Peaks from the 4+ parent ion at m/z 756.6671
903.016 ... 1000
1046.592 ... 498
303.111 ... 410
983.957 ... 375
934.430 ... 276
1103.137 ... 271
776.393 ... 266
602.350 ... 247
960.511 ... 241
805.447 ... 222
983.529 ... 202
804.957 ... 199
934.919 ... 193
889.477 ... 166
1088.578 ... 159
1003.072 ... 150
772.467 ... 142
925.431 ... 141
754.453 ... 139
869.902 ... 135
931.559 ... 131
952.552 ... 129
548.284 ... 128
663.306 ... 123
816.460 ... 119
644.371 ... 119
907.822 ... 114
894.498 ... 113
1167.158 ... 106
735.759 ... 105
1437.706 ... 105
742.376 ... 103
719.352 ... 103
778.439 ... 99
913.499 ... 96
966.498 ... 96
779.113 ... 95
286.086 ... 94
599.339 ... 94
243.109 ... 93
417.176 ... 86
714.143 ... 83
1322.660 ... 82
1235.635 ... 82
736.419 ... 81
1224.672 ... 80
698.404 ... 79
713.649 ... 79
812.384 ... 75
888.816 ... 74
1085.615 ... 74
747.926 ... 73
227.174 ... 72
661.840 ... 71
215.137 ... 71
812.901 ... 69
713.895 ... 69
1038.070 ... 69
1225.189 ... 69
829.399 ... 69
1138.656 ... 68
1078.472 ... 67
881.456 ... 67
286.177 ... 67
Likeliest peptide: TAIGSFNGALSTVPVHDLGTTVIKEVLQR (near certain)
Molecular formula: C134H223N37O42
Theoretical neutral mass: 3022.6451 Da
Precursor error: -1.9 ppm
Share of listed intensity explained: 45%
Annotated peaks:
903.016 y16++
1046.592 y19++
1103.137 y20++
602.350 y16+++
804.957 y14++
1003.072 y18++
772.467 y6
754.453 y6-H2O
952.552 y17++
816.460 y23+++
644.371 y5
907.822 b27+++
894.498 y25+++
1167.158 y22++
735.759 y20+++
778.439 y22+++
913.499 y26+++
243.109 NGA internal
714.143 y27++++ 13C2
736.419 y13++
713.649 y27++++
713.895 y27++++ 13C
1038.070 y19-NH3++
1138.656 y21++
286.177 b3
Likely interfering peptide: NGMVEDWDSFQAILDHTYK (3+), giving b3 303.111, y4 548.284, y5 663.306, y6 776.393, y7 889.477, y8 960.511, y9 1088.578, y10 1235.635, y12 1437.706

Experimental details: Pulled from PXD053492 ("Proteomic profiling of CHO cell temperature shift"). The analysed material came from Cricetulus griseus. Cells were lysed in RIPA buffer with sonication, then digested with trypsin by semi-automated SP3. Peptides were separated by nano C18 reversed-phase LC with a 150 min gradient and analysed by Orbitrap DDA (top 20 HCD) in positive mode. Sample details: strain: CHO-K1 (monoclonal antibody producing); material: cells; medium: SFM-II; treatment: 37 °C (no shift). Peptides were generated by digestion with trypsin. Mass spectrometer: Orbitrap Eclipse. Fragmentation method: HCD.